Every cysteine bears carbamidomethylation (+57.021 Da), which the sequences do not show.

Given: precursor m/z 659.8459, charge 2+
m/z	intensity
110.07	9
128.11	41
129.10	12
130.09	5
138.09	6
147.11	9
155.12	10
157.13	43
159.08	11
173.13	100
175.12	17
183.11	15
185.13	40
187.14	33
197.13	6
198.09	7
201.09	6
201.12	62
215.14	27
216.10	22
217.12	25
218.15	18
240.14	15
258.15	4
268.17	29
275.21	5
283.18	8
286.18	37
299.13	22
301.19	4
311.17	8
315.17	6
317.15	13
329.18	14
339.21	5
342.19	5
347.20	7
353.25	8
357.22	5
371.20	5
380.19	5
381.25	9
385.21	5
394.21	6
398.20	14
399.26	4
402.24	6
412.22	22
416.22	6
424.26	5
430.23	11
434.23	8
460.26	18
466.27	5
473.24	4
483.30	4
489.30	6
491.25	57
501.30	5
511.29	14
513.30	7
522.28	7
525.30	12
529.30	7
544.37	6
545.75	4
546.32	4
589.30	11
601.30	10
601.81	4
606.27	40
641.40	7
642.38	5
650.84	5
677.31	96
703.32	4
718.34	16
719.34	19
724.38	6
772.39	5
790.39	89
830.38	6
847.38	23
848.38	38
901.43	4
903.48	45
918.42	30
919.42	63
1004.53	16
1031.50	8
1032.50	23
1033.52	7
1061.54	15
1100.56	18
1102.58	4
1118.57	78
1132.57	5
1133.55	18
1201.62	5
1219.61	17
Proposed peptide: VTGGTLLADGSEAK
P(correct): 99%
Molecular formula: C55H95N15O22
Theoretical neutral mass: 1317.6776 Da
Precursor mass error: -0.3 ppm
Share of listed intensity explained: 60%
Backbone bonds with an ion: 13 of 13
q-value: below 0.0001
Protein match: MutT-like protein (FRAAL4301, Q0RHT0)
Residues the ladder does not order: none
Peak labels: y1-H2O+ at 129.10, y1-NH3+ at 130.09, y1+ at 147.11, int LA-CO at 157.13, int TG at 159.08, a2+ at 173.13, b2-H2O+ at 183.11, int LA at 185.13, int TL-CO at 187.14, int TL-H2O at 197.13, int TGG-H2O at 198.09, int EA at 201.09, b2+ at 201.12, int TL at 215.14, int TGG at 216.10, y2+ at 218.15, b3-H2O+ at 240.14, b3+ at 258.15, b4+ at 315.17, int TGGT at 317.15, y3-H2O+ at 329.18, y3+ at 347.20, b5-H2O+ at 398.20, int TLLA at 399.26, b5+ at 416.22, y4+ at 434.23, y5-H2O+ at 473.24, y5+ at 491.25, a6+ at 501.30, b6-H2O+ at 511.29, y11-H2O++ at 522.28, b6+ at 529.30, y13-H2O++ at 601.30, y6+ at 606.27, b7+ at 642.38, parent-H2O++ at 650.84, y7+ at 677.31, y8-H2O+ at 772.39, y8+ at 790.39, y9+ at 903.48, y10+ at 1004.53, y11+ at 1061.54, y12-H2O+ at 1100.56, y12+ at 1118.57, y13-H2O+ at 1201.62, y13+ at 1219.61

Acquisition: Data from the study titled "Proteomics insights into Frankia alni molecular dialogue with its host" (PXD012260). Derived from Frankia alni ACN14a. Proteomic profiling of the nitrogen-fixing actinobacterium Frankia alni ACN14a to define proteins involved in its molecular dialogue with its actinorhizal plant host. Sample details: strain: ACN14a. Protein digestion was performed with trypsin. What were the spectra measured on? Q Exactive.